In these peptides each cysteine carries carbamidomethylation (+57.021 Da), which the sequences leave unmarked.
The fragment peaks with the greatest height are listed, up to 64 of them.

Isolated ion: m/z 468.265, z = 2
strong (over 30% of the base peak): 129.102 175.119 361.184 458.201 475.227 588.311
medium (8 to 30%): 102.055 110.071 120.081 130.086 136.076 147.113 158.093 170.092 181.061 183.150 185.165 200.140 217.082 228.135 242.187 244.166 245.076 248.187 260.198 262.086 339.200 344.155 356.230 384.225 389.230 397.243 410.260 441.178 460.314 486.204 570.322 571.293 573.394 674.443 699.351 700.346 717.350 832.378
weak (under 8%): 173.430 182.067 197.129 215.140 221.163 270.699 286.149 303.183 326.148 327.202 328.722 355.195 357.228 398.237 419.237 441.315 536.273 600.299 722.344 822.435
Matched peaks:
147.11  y1
260.20  y2
460.31  y4
573.39  y5
674.44  y6
262.09  b2
129.10  y1-18
130.09  y1-17
328.72  y6-18^2
458.20  b4-18
Call: NM(+15.99)TISLIK
Match confidence: 0.99
Molecular formula: C40H74N10O13S
Matched intensity: 22%
Taxon: Fusobacterium nucleatum
Looks chimeric with: IKNIVDELNGER, charge 3, m/z 467.26; its peaks: y1 175.12, b2 242.19, b3 356.23, y3 361.18, y4 475.23, y5 588.31, y6 717.35, y7 832.38

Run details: Derived from Fusobacterium nucleatum subsp. nucleatum ATCC 23726. Sample conditions: strain: ATCC 23726. Enzymatic digestion was performed using trypsin. Peptides were fragmented with HCD and the spectra were recorded on Orbitrap Fusion.